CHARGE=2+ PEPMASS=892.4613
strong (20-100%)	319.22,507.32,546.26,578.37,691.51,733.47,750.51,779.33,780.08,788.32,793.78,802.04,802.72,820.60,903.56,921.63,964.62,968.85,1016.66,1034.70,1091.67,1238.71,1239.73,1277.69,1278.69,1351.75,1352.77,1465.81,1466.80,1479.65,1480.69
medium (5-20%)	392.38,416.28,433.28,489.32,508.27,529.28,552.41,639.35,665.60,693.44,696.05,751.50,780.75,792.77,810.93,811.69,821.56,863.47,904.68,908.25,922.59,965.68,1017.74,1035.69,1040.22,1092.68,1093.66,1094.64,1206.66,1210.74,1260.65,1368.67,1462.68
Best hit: [iTRAQ8plex]-SDALETLGFLNHY (secure, 99%)
Monoisotopic mass: 1782.9095 Da; Precursor error: -0.8 ppm; Intensity explained: 73%; Precursor neutral mass: 1782.908 Da; Specificity: one end was not made by the enzyme; Order not fixed by the main ion series: none
Ion assignments: y2 = 319.22, b1 = 392.38, y3-NH3 = 416.28, y3 = 433.28, b2-H2O = 489.32, b2 = 507.32, b2 isotope = 508.27, y4-NH3 = 529.28, y4 = 546.26, b3 = 578.37, y11 2+ = 639.35, b4 = 691.51, y5 = 693.44, y6 = 750.51, y6 isotope = 751.50, b12 2+ = 802.04, b5 = 820.60, b5 isotope = 821.56, y7 = 863.47, b6-H2O = 903.56, b6-H2O isotope = 904.68, b6 = 921.63, b6 isotope = 922.59, y8 = 964.62, y8 isotope = 965.68, b7-H2O = 1016.66, b7-H2O isotope = 1017.74, b7 = 1034.70, b7 isotope = 1035.69, b8 = 1091.67, b8 isotope = 1092.68, y10 = 1206.66, a9 = 1210.74, b9 = 1238.71, b9 isotope = 1239.73, y11 = 1277.69, y11 isotope = 1278.69, b10 = 1351.75, b10 isotope = 1352.77, b11 = 1465.81, b11 isotope = 1466.80

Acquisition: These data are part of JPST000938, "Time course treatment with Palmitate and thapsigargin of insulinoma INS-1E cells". The analysed material came from Rattus rattus. Recorded for this sample: material: INS-1E insulinoma cells; strain: INS-1E. Proteins were cut into peptides with trypsin. Run on LTQ Orbitrap Velos, fragmented with CID. Fragment masses are of low resolution, good to about 0.5 m/z.